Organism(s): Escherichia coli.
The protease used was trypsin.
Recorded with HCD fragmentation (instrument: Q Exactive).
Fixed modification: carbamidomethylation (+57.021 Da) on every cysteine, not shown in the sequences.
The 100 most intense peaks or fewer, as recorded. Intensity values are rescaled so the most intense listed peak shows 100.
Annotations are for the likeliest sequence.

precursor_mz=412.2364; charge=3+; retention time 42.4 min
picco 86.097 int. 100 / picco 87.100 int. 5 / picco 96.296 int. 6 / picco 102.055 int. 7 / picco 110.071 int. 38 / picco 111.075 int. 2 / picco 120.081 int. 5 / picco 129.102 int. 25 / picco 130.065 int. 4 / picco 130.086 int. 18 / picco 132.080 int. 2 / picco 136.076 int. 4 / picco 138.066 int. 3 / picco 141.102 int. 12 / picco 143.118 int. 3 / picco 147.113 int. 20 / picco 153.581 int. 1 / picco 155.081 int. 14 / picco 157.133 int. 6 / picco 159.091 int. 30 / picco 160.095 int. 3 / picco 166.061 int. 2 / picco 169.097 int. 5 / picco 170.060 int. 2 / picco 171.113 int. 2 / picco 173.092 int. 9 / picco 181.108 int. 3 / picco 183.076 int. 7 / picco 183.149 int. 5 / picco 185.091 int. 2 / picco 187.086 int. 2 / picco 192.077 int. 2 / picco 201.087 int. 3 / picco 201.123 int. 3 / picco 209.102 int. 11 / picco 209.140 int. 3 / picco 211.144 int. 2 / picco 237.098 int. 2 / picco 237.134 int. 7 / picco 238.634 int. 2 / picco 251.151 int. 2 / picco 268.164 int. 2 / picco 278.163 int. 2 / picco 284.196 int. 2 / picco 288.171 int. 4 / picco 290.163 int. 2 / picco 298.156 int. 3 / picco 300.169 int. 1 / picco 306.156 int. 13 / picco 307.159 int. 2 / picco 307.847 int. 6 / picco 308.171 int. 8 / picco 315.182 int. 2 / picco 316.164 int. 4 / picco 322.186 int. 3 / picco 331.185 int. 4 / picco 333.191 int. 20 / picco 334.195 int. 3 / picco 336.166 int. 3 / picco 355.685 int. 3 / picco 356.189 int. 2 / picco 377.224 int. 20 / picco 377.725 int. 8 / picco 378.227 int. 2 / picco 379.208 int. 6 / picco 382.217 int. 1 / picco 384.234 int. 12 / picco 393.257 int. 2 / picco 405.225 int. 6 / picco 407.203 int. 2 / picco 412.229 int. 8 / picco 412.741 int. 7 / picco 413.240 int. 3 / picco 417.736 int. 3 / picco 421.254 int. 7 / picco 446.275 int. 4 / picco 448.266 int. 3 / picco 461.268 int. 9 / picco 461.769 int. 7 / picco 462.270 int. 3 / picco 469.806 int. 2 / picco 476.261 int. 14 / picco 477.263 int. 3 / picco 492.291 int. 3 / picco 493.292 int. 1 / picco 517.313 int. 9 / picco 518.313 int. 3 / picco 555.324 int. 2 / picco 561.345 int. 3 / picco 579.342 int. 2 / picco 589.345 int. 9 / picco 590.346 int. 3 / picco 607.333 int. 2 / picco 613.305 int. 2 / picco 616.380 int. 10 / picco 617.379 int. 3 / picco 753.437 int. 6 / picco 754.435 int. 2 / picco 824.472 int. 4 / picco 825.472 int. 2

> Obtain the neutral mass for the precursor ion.
The expression (m/z − 1.00728) × 3 evaluates to 1233.687 Da.

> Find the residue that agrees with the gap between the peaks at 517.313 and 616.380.
The interval measures 99.067 and matches valine (V), residue mass 99.068.

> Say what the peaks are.
86.10: L/I immonium, 87.10: L/I immonium 13C, 102.06: a1, 110.07: H immonium, 111.08: H immonium 13C, 129.10: y1-18, 130.09: y1-17, 141.10: PA-28 internal, 143.12: VA-28 internal, 147.11: y1, 159.09: W immonium, 160.10: W immonium 13C, 169.10: PA internal, 171.11: VA internal, 173.09: a2, 181.11: AH-28 internal, 183.08: b2-18, 183.15: LP-28 internal, 201.09: b2, 209.10: AH internal, 209.14: HV-28 internal, 211.14: LP internal, 237.13: HV internal, 284.20: VAI internal, 300.17: IW internal, 306.16: PAH internal, 307.16: PAH internal 13C, 307.85: y8(3+), 308.17: AHV internal, 315.18: y2-18, 316.16: y2-17, 333.19: y2, 334.20: y2 13C, 377.22: y6(2+), 377.73: y6(2+) 13C, 378.23: y6(2+) 13C2, 379.21: AHVA internal, 405.23: PAHV internal, 421.25: HVAI internal, 446.28: y3, 461.27: y8(2+), 461.77: y8(2+) 13C, 462.27: y8(2+) 13C2, 476.26: PAHVA internal, 477.26: PAHVA internal 13C, 517.31: y4, 518.31: y4 13C, 589.35: PAHVAI internal, 590.35: PAHVAI internal 13C, 616.38: y5, 617.38: y5 13C, 753.44: y6, 754.44: y6 13C, 824.47: y7, 825.47: y7 13C

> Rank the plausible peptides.
EALPAHVAIWK, 0.99